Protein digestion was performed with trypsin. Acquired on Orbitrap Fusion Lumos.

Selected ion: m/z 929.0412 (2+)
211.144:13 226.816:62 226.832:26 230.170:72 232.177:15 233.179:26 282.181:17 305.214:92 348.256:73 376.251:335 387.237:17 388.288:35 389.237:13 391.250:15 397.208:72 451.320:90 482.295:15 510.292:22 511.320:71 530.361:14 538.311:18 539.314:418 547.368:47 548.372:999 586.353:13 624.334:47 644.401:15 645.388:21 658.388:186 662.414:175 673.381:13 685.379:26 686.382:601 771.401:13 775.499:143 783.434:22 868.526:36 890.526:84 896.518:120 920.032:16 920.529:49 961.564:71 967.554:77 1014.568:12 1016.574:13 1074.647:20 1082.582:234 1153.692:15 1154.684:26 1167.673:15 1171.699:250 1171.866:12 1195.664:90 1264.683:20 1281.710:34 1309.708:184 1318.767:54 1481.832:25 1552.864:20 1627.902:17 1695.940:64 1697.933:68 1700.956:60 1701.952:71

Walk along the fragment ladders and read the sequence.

The precursor at m/z 929.0412, charge 2+, has a neutral mass of 1856.068 Da.

Take water plus a proton (19.018) as the start and read the y series from the C-terminus:
y1 451.320: +432.302 = K(+304.21)
y2 548.372: +97.052 = P
y3 662.414: +114.042 = N
y4 775.499: +113.085 = L/I
y5 890.526: +115.027 = D
y6 961.564: +71.038 = A
y7 1074.647: +113.083 = L/I
y8 1171.699: +97.052 = P
y9 1318.767: +147.068 = F
y10 1481.832: +163.065 = Y
The whole peptide (MH+) lies 375.24 above the last y ion, matching A with the terminal +304.21

b ladder (N-terminus first), start = proton (1.007):
b1 376.251: +375.244 = A with the terminal +304.21
b2 539.314: +163.063 = Y
b3 686.382: +147.068 = F
b4 783.434: +97.052 = P
b5 896.518: +113.084 = L/I
b6 967.554: +71.036 = A
b7 1082.582: +115.028 = D
b8 1195.664: +113.082 = L/I
b9 1309.708: +114.044 = N
Final b -> MH+ less water: 529.36 = tentatively K(+304.21) + P, order unknown

The peptide comes out as (+304.21)-AYFPLADLNPK(+304.21), calculated mass 1856.069 Da. The mass differences alone cannot distinguish L from I.

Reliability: very high
Fragment ions:
y2 548.372
b3 686.382
b2 539.314
b1 376.251
y8 1171.699
b7 1082.582
a3 658.388
b9 1309.708
y3 662.414
y4 775.499
b5 896.518
intact tag 305.214
b8 1195.664
y1 451.320
y5 890.526
b6 967.554
a1 348.256
internal-PLAD 397.208
y6 961.564
a2 511.320
y9 1318.767
precursor-NH3++ 920.529
internal-PLADLN 624.334
a5 868.526
a9 1281.710
y10 1481.832
b4 783.434
internal-PLADL 510.292
y3-NH3 645.388
y7 1074.647
internal-PLA 282.181
precursor-H2O++ 920.032
a8 1167.673
y3-H2O 644.401
y8-H2O 1153.692
y2-H2O 530.361
internal-PL 211.144
y8++ 586.353